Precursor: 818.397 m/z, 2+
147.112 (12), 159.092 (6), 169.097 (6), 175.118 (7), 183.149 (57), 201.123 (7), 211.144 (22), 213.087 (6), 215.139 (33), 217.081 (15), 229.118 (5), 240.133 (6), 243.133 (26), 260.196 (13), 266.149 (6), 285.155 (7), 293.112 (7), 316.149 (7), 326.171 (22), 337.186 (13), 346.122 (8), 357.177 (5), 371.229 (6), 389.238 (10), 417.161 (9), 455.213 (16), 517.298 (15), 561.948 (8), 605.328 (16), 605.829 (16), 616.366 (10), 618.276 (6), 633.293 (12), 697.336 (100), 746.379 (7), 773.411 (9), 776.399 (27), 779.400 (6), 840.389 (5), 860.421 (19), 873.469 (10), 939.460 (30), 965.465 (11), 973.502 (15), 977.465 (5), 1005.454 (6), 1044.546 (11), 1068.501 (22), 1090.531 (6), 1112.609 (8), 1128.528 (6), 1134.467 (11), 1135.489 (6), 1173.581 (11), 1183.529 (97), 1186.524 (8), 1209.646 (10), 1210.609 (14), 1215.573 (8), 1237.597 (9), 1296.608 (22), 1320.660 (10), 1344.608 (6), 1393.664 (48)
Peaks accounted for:
147.112 y1 +K
260.196 y2 +L
389.238 y3 +Q[Deamidated]
517.298 y4 +Q
616.366 y5 +V
776.399 y6 +C[Carbamidomethyl]
939.460 y7 +Y
1068.501 y8 +E
1183.529 y9 +D
1296.608 y10 +I
1393.664 y11 +P
243.133 b2 +IE
697.336 b6
371.229 y3-H2O
215.139 a2
183.149 internal PI-CO
201.123 internal ID-CO
211.144 internal PI
229.118 internal ID
293.112 internal EY
326.171 internal PID
357.177 internal VQQ[Deamidated]
455.213 internal EPID
618.276 internal PIDEY
Suggested sequence: IEPIDEYC[Carbamidomethyl]VQQ[Deamidated]LK
Certainty: 90%
Other candidates: IEPIDEYC[Carbamidomethyl]VQ[Deamidated]QLK (confidence 5%)
The peaks do not settle the modification site.
PTMs: carbamidomethylation on C8 and deamidation on Q11; Elemental formula: C72H114N16O25S; Calculated monoisotopic mass: 1634.7862 Da; Share of listed intensity explained: 63%; Bonds covered: 11 of 12

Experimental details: Sample from Homo sapiens. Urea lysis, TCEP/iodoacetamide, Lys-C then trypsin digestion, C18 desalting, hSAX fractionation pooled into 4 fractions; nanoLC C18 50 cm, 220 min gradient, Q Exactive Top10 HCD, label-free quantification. These are HCD spectra.